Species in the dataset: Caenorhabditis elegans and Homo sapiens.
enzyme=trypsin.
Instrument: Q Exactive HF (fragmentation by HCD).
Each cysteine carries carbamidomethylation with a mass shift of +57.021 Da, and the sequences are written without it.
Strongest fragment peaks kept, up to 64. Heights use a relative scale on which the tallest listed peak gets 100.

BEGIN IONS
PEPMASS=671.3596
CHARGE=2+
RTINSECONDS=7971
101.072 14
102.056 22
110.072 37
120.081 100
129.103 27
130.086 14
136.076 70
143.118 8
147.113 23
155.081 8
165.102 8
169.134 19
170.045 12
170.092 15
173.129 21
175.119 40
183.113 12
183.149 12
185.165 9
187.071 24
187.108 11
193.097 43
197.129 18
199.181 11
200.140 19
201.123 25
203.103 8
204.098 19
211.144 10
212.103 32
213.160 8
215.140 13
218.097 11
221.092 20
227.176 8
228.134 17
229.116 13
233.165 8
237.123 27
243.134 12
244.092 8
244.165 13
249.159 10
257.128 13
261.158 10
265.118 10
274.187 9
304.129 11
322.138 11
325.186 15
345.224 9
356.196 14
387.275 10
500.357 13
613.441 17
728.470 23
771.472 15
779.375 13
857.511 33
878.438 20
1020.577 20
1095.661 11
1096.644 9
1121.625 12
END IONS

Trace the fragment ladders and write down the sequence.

A precursor at m/z 671.3596 with charge 2+ means a neutral mass of 1340.705 Da.

y series | from C-terminus | start H2O + H+ (19.018):
y1 175.119: +156.101 = R
y2 274.187: +99.068 = V
y3 387.275: +113.088 = L/I
y4 500.357: +113.082 = L/I
y5 613.441: +113.084 = L/I
y6 728.470: +115.029 = D
y7 857.511: +129.041 = E
y8 1020.577: +163.066 = Y
y9 1121.625: +101.048 = T
What is left from the last y ion to MH+: 220.09 = a gap that fits G + Y (order open)

Here is the b series, read from the N-terminus and starting from a proton (1.007):
b2 221.092: +220.085 = a gap that fits G + Y (order open)
b3 322.138: +101.046 = T

These singly charged ions give only part of the sequence: (220.085 Da)TYEDLLLVR. I and L are not distinguished.

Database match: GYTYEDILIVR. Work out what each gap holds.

- GY: calculated 220.085, observed 220.085
The whole peptide comes to 1340.698 Da, against 1340.705 measured.

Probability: 99%
Explained peaks: {"immonium Y": 136.076, "a2": 193.097, "y1": 175.119, "y7": 857.511, "y6": 728.470, "immonium E": 102.056, "y8": 1020.577, "b2": 221.092, "y5": 613.441, "y4": 500.357, "y9": 1121.625, "b3-H2O": 304.129, "b3": 322.138, "y3": 387.275, "y2": 274.187}